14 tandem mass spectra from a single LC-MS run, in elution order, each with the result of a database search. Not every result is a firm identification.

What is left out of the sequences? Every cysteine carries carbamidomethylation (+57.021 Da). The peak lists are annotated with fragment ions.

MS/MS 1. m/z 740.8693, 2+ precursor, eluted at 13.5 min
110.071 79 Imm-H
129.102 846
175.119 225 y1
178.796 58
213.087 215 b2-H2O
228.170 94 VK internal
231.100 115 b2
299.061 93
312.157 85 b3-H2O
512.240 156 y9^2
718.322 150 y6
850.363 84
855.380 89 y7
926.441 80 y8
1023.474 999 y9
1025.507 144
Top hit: ETVKPAHSHGFDR
Probability correct: 99%
Also possible: none found

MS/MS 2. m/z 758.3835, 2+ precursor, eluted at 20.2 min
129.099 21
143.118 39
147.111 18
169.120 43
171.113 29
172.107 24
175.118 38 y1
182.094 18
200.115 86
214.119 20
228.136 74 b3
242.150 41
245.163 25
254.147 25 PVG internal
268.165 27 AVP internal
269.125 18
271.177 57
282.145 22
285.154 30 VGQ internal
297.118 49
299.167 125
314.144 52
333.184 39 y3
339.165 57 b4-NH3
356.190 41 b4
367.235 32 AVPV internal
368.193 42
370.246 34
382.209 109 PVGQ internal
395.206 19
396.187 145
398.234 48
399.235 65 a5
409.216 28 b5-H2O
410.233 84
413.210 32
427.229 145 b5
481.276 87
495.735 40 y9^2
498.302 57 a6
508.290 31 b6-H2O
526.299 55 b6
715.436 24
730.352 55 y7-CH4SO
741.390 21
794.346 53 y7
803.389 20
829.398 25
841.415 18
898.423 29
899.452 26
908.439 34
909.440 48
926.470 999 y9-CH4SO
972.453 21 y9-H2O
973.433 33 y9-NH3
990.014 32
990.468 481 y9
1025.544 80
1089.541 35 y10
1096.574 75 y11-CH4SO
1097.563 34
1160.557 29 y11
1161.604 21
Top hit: GGIQAVPVGQM[+15.9949]EASR
Probability correct: 99%
Also possible: none found

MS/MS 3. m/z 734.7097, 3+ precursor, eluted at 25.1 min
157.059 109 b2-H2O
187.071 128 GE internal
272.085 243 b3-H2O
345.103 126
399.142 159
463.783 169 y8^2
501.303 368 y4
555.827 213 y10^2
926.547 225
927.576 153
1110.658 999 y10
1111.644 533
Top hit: SSDSSVGEETLPSPSLKPEKK
Probability correct: 60%
Also possible: none found

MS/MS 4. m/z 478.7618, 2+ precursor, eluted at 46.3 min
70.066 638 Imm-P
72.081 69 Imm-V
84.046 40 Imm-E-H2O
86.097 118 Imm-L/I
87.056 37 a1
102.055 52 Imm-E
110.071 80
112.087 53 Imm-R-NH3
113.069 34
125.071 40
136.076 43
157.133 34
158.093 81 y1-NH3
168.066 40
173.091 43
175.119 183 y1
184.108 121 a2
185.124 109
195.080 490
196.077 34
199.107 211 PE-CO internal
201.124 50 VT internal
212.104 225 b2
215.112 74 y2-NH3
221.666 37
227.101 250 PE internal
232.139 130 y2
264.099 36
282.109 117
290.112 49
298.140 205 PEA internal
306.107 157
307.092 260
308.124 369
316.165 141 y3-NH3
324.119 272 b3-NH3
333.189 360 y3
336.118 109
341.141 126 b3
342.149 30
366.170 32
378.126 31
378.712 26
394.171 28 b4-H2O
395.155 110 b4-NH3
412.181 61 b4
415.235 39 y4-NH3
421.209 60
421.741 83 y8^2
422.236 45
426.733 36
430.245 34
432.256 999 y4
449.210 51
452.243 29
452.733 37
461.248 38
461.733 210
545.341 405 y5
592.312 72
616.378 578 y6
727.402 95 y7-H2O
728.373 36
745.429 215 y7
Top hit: NPEAIVTGR
Probability correct: 99%
Also possible: none found

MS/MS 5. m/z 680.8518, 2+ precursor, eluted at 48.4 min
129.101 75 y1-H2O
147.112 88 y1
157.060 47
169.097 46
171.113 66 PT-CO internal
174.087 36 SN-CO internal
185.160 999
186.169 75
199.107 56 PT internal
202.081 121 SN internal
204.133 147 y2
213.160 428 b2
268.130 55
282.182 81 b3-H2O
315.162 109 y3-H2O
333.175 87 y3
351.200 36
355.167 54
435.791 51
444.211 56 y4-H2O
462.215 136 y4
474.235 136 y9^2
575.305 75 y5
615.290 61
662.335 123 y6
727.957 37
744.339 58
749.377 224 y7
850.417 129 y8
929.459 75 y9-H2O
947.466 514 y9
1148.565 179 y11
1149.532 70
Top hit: VISNPTSSLEEGK
Probability correct: 99%
Also possible: none found

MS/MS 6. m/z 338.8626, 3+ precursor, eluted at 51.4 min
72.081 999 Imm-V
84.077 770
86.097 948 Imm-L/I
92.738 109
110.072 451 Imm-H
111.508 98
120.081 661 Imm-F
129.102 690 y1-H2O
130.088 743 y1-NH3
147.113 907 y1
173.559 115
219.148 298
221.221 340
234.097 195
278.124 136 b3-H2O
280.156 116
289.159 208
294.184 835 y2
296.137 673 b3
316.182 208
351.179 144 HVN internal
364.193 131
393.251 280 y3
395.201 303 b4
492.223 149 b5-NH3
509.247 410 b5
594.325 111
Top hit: GTHVNIVFK
Probability correct: 99%
Also possible: none found

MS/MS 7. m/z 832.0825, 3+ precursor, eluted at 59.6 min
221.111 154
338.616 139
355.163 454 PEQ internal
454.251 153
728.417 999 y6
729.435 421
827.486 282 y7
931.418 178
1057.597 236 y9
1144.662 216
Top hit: TKENGGEITFDSASTEVPEQVKK
Probability correct: 60%
Also possible: none found

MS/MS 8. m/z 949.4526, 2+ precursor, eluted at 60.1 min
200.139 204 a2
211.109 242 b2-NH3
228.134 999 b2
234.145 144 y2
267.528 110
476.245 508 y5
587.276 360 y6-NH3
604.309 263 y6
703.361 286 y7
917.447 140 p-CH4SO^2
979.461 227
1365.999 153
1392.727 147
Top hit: INITDNTM[+15.9949]EFVQGGQSK
Probability correct: 90%
Also possible: none found

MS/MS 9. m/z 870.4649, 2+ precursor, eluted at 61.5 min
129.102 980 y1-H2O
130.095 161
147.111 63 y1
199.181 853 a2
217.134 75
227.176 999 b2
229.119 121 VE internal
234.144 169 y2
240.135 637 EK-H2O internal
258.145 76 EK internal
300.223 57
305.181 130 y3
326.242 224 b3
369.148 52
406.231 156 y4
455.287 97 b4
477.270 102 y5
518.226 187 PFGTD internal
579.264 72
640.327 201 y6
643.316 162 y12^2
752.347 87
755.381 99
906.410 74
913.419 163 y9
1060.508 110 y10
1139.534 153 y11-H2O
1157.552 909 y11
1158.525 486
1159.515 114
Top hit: LIVEKPFGTDYATASK
Probability correct: 99%
Also possible: none found

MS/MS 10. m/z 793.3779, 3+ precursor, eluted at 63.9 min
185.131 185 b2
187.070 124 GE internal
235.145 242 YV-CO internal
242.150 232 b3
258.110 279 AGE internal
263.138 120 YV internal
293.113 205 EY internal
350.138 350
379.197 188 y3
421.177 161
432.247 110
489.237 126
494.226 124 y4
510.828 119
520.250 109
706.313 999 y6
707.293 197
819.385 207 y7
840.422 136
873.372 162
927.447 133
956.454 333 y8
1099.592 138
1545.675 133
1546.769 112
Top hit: IAGEYVAESTNSTVHLPDDTMK
Probability correct: 90%
Also possible: none found

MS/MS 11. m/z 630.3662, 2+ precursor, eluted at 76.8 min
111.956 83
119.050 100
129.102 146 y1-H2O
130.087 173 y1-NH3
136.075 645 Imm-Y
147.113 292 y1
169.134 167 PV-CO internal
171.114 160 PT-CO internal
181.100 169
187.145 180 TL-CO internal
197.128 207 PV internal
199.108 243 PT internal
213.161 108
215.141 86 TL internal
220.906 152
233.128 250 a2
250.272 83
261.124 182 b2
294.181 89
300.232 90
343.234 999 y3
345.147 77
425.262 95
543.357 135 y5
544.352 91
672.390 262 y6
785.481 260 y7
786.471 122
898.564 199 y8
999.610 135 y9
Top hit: YPTLLESLPVK
Probability correct: 99%
Also possible: none found

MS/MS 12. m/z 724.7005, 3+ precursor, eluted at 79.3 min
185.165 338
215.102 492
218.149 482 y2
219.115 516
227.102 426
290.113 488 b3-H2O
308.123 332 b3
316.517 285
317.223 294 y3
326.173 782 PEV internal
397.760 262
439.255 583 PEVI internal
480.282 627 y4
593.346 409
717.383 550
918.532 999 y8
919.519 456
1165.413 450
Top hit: GSYAFALVDSQDPEVIYVAK
Probability correct: 85%
Also possible: none found

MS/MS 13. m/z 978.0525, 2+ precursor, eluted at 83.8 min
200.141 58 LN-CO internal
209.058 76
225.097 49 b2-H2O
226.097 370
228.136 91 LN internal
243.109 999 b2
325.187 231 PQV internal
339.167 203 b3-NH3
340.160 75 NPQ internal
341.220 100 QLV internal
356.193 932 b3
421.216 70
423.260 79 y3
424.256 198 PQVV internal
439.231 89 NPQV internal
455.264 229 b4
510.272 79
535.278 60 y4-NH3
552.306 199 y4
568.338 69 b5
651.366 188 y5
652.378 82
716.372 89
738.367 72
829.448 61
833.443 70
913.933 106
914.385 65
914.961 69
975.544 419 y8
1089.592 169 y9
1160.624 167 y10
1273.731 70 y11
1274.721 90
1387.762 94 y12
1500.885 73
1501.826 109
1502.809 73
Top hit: NQLVLNLANPQVVEYLK
Probability correct: 99%
Also possible: none found

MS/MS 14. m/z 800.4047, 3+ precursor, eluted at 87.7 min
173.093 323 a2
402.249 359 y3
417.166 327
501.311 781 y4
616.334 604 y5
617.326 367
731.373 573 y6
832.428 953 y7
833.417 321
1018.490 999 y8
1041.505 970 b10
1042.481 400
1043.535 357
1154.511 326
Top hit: EAYALGAHEVIVQWTDDVINR
Probability correct: 90%
Also possible: none found

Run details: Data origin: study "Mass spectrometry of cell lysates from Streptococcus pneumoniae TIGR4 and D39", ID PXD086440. Organisms in this study: Streptococcus pneumoniae TIGR4 and Streptococcus pneumoniae D39. enzyme=trypsin. For these measurements the instrument was Q Exactive HF.